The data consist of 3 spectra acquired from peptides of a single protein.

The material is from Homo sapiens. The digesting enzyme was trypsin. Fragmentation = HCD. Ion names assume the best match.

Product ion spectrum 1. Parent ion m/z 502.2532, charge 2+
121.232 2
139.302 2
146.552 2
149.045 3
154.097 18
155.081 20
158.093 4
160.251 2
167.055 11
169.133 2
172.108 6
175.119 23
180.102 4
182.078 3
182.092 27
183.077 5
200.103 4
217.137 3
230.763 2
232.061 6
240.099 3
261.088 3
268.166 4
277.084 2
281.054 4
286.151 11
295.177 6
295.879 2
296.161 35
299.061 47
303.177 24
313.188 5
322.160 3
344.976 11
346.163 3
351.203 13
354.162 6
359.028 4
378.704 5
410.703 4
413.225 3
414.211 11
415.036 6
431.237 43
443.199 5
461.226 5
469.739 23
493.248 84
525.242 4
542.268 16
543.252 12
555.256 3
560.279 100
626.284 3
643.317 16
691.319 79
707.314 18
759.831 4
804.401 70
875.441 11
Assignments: 175.119 y(1)+; 303.177 y(2)+; 431.237 y(3)+; 560.279 y(4)+; 691.319 y(5)+; 346.163 y(5)++; 804.401 y(6)+; 875.441 y(7)+; 200.103 b(2)+; 313.188 b(3)+; 158.093 y(1)-NH3+; 286.151 y(2)-NH3+; 413.225 y(3)-H2O+; 414.211 y(3)-NH3+; 542.268 y(4)-H2O+; 543.252 y(4)-NH3+; 182.092 b(2)-H2O+; 183.077 b(2)-NH3+; 295.177 b(3)-H2O+; 296.161 b(3)-NH3+; 555.256 b(5)-H2O+; 172.108 a(2)+; 493.248 p-H2O++; 261.088 internal ME
ID: QALMEQQR
Estimated probability: 0.99

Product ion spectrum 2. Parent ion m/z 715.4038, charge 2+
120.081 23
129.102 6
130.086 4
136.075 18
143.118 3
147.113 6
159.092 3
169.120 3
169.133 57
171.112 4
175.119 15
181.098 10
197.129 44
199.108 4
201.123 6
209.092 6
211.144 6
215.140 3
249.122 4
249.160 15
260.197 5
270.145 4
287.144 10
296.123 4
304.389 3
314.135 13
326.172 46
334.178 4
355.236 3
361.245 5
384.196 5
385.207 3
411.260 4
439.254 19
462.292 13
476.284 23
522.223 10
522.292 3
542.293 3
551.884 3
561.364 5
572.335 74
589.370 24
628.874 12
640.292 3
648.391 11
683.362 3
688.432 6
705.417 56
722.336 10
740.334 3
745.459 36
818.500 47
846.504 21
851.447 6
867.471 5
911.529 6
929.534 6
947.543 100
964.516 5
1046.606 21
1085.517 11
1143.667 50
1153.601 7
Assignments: 147.113 y(1)+; 260.197 y(2)+; 361.245 y(3)+; 462.292 y(4)+; 561.364 y(5)+; 648.391 y(6)+; 705.417 y(7)+; 818.500 y(8)+; 947.543 y(9)+; 1046.606 y(10)+; 1143.667 y(11)+; 572.335 y(11)++; 628.874 y(12)++; 287.144 b(2)+; 384.196 b(3)+; 129.102 y(1)-H2O+; 130.086 y(1)-NH3+; 929.534 y(9)-H2O+; 143.118 internal LG-CO; 169.133 internal PV-CO; 171.112 internal LG; 197.129 internal PV; 201.123 internal VT; 211.144 internal LP; 215.140 internal TL; 326.172 internal PVE; 439.254 internal LPVE
ID: [Acetyl]-MLPVELGSVTTLK
Estimated probability: 0.99

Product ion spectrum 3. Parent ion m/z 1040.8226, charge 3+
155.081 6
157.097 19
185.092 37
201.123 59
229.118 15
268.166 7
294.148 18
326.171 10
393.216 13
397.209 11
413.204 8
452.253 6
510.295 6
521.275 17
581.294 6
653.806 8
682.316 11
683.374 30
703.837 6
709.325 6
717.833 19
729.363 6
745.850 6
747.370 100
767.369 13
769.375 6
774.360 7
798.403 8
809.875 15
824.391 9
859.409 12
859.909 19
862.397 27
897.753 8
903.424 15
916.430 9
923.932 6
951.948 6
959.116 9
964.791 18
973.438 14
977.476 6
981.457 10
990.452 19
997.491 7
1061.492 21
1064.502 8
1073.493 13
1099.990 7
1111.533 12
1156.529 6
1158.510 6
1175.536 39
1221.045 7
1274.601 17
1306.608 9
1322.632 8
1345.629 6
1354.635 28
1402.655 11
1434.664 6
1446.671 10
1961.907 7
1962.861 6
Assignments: 294.148 y(2)+; 393.216 y(3)+; 521.275 y(5)+; 747.370 y(7)+; 862.397 y(8)+; 990.452 y(9)+; 1061.492 y(10)+; 1175.536 y(11)+; 1274.601 y(12)+; 1345.629 y(13)+; 1402.655 y(14)+; 1099.990 y(22)++; 1156.529 y(23)++; 1221.045 y(24)++; 1354.635 y(27)++; 1446.671 y(29)++; 964.791 y(29)+++; 229.118 b(2)+; 326.171 b(3)+; 413.204 b(4)+; 859.909 b(17)++; 923.932 b(19)++; 683.374 y(7)-CH4SO+; 729.363 y(7)-H2O+; 798.403 y(8)-CH4SO+; 997.491 y(10)-CH4SO+; 1111.533 y(11)-CH4SO+; 1158.510 y(11)-NH3+; 1322.632 y(27)-CH4SO++; 201.123 a(2)+; 155.081 internal PG; 157.097 internal PS-CO; 185.092 internal PS; 268.166 internal PGL; 397.209 internal PGLE; 452.253 internal PSPGL; 510.295 internal PGLEL; 581.294 internal PSPGLE
ID: DLPSPGLELSGDHASNQGAVNAQDPEGAVM[Oxidation]K
Estimated probability: 0.99

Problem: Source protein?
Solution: Leucine-rich repeat-containing protein 27 (LRRC27, Q9C0I9).

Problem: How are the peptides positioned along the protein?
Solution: MLPVELGSVTTLK (128-140), DLPSPGLELSGDHASNQGAVNAQDPEGAVMK (196-226), QALMEQQR (350-357).

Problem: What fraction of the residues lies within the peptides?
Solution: 52 of its 530 residues (10%).